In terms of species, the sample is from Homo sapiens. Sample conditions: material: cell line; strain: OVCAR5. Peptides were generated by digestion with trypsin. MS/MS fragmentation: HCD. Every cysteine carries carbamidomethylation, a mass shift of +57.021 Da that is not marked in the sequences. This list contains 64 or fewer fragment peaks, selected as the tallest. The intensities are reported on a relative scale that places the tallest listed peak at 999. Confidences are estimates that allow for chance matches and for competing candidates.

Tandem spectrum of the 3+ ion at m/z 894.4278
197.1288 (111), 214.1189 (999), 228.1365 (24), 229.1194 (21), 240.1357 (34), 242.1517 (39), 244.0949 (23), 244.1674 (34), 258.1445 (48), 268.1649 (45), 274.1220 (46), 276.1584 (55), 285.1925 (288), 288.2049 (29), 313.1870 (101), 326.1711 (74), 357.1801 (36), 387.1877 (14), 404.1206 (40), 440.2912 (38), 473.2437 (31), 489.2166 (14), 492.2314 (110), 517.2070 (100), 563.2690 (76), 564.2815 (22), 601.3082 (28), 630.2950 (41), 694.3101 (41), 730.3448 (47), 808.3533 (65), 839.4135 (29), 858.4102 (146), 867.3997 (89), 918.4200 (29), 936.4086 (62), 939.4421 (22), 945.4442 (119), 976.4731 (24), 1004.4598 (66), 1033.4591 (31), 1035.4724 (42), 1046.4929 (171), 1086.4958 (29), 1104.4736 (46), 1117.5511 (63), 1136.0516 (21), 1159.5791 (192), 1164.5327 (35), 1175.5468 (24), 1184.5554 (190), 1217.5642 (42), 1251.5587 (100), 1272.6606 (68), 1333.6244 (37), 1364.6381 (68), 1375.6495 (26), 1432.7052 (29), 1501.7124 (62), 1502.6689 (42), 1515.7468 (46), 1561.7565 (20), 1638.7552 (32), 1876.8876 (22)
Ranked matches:
1. AAAVPVEFQEHHLSEVQNMASEEK isolated at M+1	90%
PTMs: none; Calculated mass: 2679.2599 Da; Intensity explained: 62%; Bonds covered: 15 of 23; Protein match: Isocitrate dehydrogenase [NAD] subunit beta, mitochondrial (IDH3B, O43837); Residues: 73-96; Protein's organism: Homo sapiens
Peak identities:
197.1288 111 int. VP
214.1189 999 b3+
228.1365 24 int. VQ
229.1194 21 int. VE
240.1357 34 unknown
242.1517 39 int. AAV
244.0949 23 unknown
244.1674 34 unknown
258.1445 48 y2-H2O+
268.1649 45 int. AVP
274.1220 46 unknown
276.1584 55 y2+
285.1925 288 a4+
288.2049 29 unknown
313.1870 101 b4+
326.1711 74 int. PVE
357.1801 36 int. EVQ
387.1877 14 y3-H2O+
404.1206 40 unknown
440.2912 38 unknown
473.2437 31 int. PVEF
489.2166 14 unknown
492.2314 110 y4+
517.2070 100 unknown
563.2690 76 y5+
564.2815 22 unknown
601.3082 28 unknown
630.2950 41 unknown
694.3101 41 y6+
730.3448 47 int. PVEFQE
808.3533 65 y7+
839.4135 29 unknown
858.4102 146 unknown
867.3997 89 unknown
918.4200 29 unknown
936.4086 62 y8+
939.4421 22 y16-H2O++
945.4442 119 unknown
976.4731 24 unknown
1004.4598 66 unknown
1033.4591 31 unknown
1035.4724 42 y9+
1046.4929 171 unknown
1086.4958 29 y18++
1104.4736 46 unknown
1117.5511 63 unknown
1136.0516 21 unknown
1159.5791 192 unknown
1164.5327 35 y10+
1175.5468 24 y20-H2O++
1184.5554 190 y20++
1217.5642 42 unknown
1251.5587 100 y11+
1272.6606 68 unknown
1333.6244 37 unknown
1364.6381 68 y12+
1375.6495 26 unknown
1432.7052 29 unknown
1501.7124 62 y13+
1502.6689 42 unknown
1515.7468 46 unknown
1561.7565 20 unknown
1638.7552 32 y14+
1876.8876 22 unknown